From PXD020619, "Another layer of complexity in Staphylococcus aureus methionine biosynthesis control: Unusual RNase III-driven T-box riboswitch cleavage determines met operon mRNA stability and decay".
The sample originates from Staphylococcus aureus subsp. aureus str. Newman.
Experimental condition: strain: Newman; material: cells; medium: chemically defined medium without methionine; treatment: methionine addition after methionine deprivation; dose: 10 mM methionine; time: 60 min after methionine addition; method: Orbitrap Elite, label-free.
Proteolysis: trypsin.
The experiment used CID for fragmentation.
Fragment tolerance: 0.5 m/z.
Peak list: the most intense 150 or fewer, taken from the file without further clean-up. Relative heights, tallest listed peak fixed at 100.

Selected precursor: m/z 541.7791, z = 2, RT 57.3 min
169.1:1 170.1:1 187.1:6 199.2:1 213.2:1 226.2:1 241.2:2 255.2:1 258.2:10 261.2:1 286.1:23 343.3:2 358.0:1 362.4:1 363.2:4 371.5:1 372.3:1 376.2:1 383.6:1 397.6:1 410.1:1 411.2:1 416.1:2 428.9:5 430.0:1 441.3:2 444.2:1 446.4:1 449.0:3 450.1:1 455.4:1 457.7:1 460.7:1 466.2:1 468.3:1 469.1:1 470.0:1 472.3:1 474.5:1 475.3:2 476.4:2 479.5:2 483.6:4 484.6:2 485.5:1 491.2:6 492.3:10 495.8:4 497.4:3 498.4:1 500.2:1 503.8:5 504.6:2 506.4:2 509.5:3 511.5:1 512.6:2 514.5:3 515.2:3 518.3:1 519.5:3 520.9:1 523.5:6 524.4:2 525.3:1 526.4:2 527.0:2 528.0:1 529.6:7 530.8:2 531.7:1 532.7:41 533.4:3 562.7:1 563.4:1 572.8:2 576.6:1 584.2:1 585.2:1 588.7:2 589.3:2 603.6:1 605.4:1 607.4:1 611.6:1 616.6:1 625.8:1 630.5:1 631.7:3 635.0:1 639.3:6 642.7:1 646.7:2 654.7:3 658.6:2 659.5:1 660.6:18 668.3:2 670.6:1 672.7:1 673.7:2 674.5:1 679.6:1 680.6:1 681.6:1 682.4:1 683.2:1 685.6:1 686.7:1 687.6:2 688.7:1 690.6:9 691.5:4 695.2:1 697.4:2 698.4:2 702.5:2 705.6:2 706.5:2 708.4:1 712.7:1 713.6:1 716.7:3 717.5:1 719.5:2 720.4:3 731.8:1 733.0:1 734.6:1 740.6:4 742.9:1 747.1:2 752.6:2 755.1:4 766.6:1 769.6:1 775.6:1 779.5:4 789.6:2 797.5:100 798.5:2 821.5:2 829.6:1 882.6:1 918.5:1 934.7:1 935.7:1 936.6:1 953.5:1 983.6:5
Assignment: VWGTYLSEK
Conf.: confident
Precursor mass error: -0.7 ppm
Intensity explained: 46%
Observed mass: 1081.544 Da
What each peak is: 258.2 is a2 or y2-18 | 286.1 is b2 | 343.3 is b3 | 363.2 is y3 | 476.4 is y4 | 492.3 is y8^2 | 532.7 is precursor-18^2 | 589.3 is b5-18 | 639.3 is y5 | 720.4 is b6 | 740.6 is y6 | 789.6 is b7-18 | 797.5 is y7 | 798.5 is y7 isotope | 983.6 is y8